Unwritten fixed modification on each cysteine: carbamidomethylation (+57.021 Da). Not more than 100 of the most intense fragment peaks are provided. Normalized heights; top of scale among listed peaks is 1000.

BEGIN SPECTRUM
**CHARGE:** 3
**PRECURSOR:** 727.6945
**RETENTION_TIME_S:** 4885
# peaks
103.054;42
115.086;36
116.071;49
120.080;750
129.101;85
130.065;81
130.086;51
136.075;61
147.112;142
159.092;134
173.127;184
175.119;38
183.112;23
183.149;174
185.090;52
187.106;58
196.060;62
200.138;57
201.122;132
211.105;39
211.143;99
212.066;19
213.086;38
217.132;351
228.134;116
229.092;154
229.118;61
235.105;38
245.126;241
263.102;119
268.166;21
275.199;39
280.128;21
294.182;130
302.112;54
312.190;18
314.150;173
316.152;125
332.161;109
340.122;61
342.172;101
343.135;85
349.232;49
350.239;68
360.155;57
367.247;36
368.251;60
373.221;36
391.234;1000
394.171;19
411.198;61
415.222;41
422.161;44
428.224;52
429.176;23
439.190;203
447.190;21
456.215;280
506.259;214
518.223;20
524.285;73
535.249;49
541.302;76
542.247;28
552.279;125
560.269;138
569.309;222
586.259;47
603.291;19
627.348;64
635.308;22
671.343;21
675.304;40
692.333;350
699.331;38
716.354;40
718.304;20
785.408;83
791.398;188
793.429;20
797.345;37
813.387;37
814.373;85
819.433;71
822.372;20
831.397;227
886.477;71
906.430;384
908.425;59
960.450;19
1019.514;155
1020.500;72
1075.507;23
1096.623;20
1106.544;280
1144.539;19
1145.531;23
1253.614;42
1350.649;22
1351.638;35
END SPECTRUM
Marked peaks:
- y1, 147.112
- y2, 294.182
- y3, 391.234
- y4, 506.259
- y5, 692.333
- y6, 791.398
- y7, 906.430
- y8, 1019.514
- y9, 1106.544
- y10, 1253.614
- y11, 1350.649
- b2, 228.134
- b3, 342.172
- b4, 456.215
- b5, 569.309
- b7, 831.397
- b9, 1075.507
- y1-H2O, 129.101
- y1-NH3, 130.086
- y3-H2O, 373.221
- y5-NH3, 675.304
- b2-NH3, 211.105
- b4-NH3, 439.190
- b5-NH3, 552.279
- b6-NH3, 699.331
- b7-H2O, 813.387
- b7-NH3, 814.373
- b10-H2O, 1144.539
- b10-NH3, 1145.531
- a2, 200.138
- a4, 428.224
- a5, 541.302
- int(SL-CO), 173.127
- int(SL-H2O), 183.112
- int(DP-CO), 185.090
- int(SL), 201.122
- int(DP), 213.086
- int(PF-CO), 217.132
- int(NN), 229.092
- int(LD), 229.118
- int(FS), 235.105
- int(PF), 245.126
- int(FD), 263.102
- int(WD), 302.112
- int(PFS-H2O), 314.150
- int(SLD), 316.152
- int(PFS), 332.161
- int(NNN), 343.135
- int(FDP), 360.155
- int(PFSLD), 560.269
- Imm-F, 120.080
- Imm-W, 159.092
Putative IDs:
- INNNIFDPFSLDVWDPFK, almost certain
Mods: none
Elemental formula: C104H145N23O29
Precursor mass error: +1.7 ppm
Bond coverage: 15 of 17
Neutral mass: 2180.062 Da
Residues whose order the peaks leave open: I1-N2, F6-D7

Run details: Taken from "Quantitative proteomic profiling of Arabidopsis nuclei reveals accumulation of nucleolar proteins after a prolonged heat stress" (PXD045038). The sample comes from Arabidopsis thaliana. Protease for the digest: trypsin. Acquisition was done on Q Exactive Plus.